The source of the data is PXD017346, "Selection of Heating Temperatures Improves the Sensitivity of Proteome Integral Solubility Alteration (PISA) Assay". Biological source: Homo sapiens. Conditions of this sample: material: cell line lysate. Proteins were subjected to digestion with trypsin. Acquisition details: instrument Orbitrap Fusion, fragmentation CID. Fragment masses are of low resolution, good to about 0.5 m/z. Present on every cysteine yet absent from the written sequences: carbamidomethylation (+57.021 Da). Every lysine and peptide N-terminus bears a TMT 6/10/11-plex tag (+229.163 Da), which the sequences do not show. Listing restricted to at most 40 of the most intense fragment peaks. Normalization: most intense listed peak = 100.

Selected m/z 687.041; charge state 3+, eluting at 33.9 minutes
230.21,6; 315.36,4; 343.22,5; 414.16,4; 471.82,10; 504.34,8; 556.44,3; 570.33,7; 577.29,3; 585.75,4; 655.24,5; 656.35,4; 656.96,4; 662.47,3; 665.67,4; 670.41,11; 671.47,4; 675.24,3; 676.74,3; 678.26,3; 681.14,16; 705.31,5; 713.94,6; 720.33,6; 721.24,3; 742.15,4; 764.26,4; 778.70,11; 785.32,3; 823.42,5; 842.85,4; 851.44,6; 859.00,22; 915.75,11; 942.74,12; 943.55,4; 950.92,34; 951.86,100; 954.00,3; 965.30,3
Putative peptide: IAYQLAVEAESEQK and a sodium ion in place of a proton (+21.982 Da), position not fixed by the fragments
Match confidence: highly likely
Annotation:
343.22: b1
414.16: b2
471.82: y6++
504.34: y2
577.29: b3
655.24: y3
681.14: prec-H2O+++
705.31: b4
778.70: b12++
823.42: y12++
859.00: y13++